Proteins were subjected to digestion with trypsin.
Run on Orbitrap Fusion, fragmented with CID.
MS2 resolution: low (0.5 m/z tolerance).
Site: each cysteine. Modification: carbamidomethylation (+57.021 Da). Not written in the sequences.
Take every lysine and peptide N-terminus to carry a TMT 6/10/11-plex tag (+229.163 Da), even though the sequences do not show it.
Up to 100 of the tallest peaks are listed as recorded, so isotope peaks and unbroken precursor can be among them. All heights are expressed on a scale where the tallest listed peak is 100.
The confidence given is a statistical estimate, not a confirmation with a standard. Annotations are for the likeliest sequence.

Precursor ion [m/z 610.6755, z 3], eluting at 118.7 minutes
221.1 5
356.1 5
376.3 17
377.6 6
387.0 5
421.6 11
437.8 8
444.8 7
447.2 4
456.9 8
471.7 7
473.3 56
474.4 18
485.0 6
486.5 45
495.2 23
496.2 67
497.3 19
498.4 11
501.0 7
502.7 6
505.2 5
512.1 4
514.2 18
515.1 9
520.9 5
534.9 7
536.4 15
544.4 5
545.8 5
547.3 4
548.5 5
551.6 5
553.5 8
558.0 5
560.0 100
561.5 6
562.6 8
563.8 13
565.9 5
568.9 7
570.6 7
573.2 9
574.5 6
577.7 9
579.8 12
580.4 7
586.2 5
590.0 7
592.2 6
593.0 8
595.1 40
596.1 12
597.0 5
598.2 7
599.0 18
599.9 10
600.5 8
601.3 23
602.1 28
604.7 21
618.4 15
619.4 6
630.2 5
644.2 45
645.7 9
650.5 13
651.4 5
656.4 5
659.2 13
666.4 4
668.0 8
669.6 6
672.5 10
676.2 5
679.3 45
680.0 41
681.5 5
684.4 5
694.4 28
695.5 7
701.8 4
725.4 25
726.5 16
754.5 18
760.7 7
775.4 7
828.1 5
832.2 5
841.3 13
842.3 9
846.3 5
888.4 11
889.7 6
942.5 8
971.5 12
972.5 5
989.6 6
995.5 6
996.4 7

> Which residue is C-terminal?
Arginine [R].

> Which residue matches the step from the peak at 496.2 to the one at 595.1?
The spacing comes out at 98.9. That corresponds to valine (V), residue mass 99.1.

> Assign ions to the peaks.
mz,ion
496.2,y4
595.1,y5
694.4,y6
841.3,y7
421.6,y7++
942.5,y8
471.7,y8++
725.4,b5
888.4,b6
989.6,b7
495.2,b7++
618.4,b9++
971.5,b7-H2O
486.5,b7-H2O++
560.0,b8-H2O++
604.7,precursor-H2O+++
596.1,y5 iso1
695.5,y6 iso1
842.3,y7 iso1
972.5,b7-H2O iso1

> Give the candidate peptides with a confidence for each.
VPADLYTFVVPHSR 0.99